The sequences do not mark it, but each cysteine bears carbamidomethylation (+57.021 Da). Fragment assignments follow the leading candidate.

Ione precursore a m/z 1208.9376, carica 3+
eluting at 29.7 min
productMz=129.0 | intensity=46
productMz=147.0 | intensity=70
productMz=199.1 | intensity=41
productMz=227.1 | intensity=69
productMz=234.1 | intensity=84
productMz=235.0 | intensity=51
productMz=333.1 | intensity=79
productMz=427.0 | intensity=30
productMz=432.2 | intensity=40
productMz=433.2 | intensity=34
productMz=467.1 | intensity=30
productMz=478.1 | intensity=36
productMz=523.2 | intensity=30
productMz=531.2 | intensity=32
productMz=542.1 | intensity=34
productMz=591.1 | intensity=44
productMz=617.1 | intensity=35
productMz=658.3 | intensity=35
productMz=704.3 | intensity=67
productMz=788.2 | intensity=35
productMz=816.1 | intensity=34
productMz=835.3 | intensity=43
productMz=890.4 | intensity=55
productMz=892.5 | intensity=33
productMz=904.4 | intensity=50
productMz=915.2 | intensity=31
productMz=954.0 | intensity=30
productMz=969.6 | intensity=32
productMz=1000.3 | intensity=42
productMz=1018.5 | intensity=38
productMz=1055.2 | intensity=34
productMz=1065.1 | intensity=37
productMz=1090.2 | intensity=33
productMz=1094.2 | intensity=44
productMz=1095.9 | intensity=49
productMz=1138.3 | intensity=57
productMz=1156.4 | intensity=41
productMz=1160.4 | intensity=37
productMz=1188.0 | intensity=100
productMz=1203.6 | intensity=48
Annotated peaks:
234.1,y2
333.1,y3
147.0,y1
227.1,b2
704.3,b6
890.4,y9
1095.9,y29^3+
129.0,y1-H2O
199.1,a2
432.2,y4
1018.5,y10
1160.4,b31^3+
969.6,b25^3+
531.2,y5
Top hit: LIISNYPHLSM[Oxidation]VDDWLEEHNLAQGNSTVVVSK (90%)
Mods: oxidation on M11; Formula: C160H250N42O52S; Precursor error: -0.6 ppm; Share of listed intensity explained: 41%; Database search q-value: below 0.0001; Source protein: Integrator complex subunit 2 (IntS2, Q9VX31); Protein positions: 675-706; Species: Drosophila melanogaster; Residues whose order the peaks leave open: S4-Y6, P7-A22, G24-N25, S26-T27

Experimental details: Organisms in this study: Drosophila melanogaster and Homo sapiens. For digestion, trypsin was used. Recorded on Orbitrap Fusion. Fragment m/z values are accurate only to about 0.5.